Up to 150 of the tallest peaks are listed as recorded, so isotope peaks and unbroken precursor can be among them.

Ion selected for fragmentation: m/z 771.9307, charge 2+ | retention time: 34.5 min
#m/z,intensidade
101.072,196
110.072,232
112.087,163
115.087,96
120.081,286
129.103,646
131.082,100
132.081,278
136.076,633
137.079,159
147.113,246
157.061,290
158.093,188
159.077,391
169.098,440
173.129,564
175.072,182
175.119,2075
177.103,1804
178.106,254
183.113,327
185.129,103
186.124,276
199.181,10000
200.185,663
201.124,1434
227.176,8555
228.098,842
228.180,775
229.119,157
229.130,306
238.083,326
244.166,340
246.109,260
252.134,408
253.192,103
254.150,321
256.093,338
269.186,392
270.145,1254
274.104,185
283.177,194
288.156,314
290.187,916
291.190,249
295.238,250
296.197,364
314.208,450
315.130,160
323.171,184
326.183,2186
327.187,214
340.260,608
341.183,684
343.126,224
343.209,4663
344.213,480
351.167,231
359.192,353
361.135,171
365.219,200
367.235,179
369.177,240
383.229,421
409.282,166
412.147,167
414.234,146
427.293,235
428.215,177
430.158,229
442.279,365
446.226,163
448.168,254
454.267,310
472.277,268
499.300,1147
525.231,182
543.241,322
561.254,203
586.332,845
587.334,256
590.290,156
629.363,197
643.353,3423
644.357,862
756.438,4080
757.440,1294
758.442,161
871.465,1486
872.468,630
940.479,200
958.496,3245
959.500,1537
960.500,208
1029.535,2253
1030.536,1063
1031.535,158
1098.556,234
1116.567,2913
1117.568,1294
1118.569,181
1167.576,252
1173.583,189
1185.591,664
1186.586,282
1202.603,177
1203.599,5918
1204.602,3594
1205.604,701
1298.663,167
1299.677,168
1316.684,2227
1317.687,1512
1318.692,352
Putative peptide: LLISSASN(deam)LGSGVPAR
Posterior probability: 99%
Mods: deamidation on N8
Precursor mass error: +3.6 ppm
Bonds covered: 13 of 15
From protein: Ig-like domain-containing protein (F6TED1)
Residues whose order the peaks leave open: P14-A15
Annotation: imm. R-NH3 = 112.087; int SA-CO = 131.082; int SS-H2O = 157.061; y1-NH3 = 158.093; int SA = 159.077; int PA = 169.098; int IS-CO = 173.129; int SS = 175.072; y1 = 175.119; int IS-H2O = 183.113; a2 = 199.181; a2 M+1 = 200.185; int IS = 201.124; b2 = 227.176; int SSA-H2O = 228.098; b2 M+1 = 228.180; int N(deam)L = 229.119; y2-NH3 = 229.130; int SSA = 246.109; int GVP = 254.150; int ASN(deam)-H2O = 256.093; int ISS-H2O = 270.145; int ASN(deam) = 274.104; int ISS = 288.156; int LIS-H2O = 296.197; int LIS = 314.208; y3-NH3 = 326.183; y3-NH3 M+1 = 327.187; b3 = 340.260; int SGVP = 341.183; y3 = 343.209; y3 M+1 = 344.213; int ISSA = 359.192; int SASN(deam) = 361.135; b4-H2O = 409.282; b4 = 427.293; y4 = 442.279; y5 = 499.300; y6 = 586.332; y6 M+1 = 587.334; y7 = 643.353; y7 M+1 = 644.357; y8 = 756.438; y8 M+1 = 757.440; y8 M+2 = 758.442; y9 = 871.465; y9 M+1 = 872.468; y10-H2O = 940.479; y10 = 958.496; y10 M+1 = 959.500; y10 M+2 = 960.500; y11 = 1029.535; y11 M+1 = 1030.536; y11 M+2 = 1031.535; y12-H2O = 1098.556; y12 = 1116.567; y12 M+1 = 1117.568; y12 M+2 = 1118.569; y13-H2O = 1185.591; y13-H2O M+1 = 1186.586; y13 = 1203.599; y13 M+1 = 1204.602; y13 M+2 = 1205.604; y14-H2O = 1298.663; y14-H2O M+1 = 1299.677; y14 = 1316.684; y14 M+1 = 1317.687; y14 M+2 = 1318.692

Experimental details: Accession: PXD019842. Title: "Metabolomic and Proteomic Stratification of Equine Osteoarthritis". Origin (species): Equus caballus. The sample: material: synovial fluid; extract: native (no depletion). Enzyme: trypsin. Note that the instrument was Q Exactive.